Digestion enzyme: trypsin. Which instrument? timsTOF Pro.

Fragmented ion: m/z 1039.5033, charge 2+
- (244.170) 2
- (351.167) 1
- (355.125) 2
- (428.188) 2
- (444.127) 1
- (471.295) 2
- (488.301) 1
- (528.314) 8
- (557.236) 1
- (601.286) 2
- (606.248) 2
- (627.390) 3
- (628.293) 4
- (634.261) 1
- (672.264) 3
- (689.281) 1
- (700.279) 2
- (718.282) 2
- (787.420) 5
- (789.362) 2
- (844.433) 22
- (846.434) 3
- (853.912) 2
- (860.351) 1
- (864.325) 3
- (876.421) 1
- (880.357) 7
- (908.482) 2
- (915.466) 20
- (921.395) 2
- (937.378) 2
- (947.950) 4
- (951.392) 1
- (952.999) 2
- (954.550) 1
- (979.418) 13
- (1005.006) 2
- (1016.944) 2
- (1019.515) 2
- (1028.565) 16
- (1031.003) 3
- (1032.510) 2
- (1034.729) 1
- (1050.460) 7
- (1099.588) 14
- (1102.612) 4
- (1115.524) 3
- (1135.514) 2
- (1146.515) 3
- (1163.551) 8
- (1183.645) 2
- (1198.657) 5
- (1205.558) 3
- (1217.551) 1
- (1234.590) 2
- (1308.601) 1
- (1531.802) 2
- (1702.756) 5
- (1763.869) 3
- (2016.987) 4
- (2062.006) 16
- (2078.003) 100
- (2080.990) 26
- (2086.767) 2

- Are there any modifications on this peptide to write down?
  Yes, the peptide carries carbamidomethylation on C6 and carbamidomethylation on C13.

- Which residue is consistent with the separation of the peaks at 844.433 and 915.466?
  The distance between the peaks is 71.033, which fits the residue mass of alanine (A), 71.037.

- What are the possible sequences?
  AIENEC[+57.0215]YVAIAGC[+57.0215]VGNLPK
Probability: 99%
Not ruled out: none found

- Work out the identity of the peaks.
  244.170 is y2; 471.295 is y4; 528.314 is y5; 627.390 is y6; 787.420 is y7; 844.433 is y8; 915.466 is y9; 1028.565 is y10; 1099.588 is y11; 1198.657 is y12; 880.357 is b7; 979.418 is b8; 1050.460 is b9; 1163.551 is b10; 1234.590 is b11; 1146.515 is b10-NH3; 1217.551 is b11-NH3; 1031.003 is parent-NH3^2; 2078.003 is parent

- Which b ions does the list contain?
  b7, b8, b9, b10 and b11.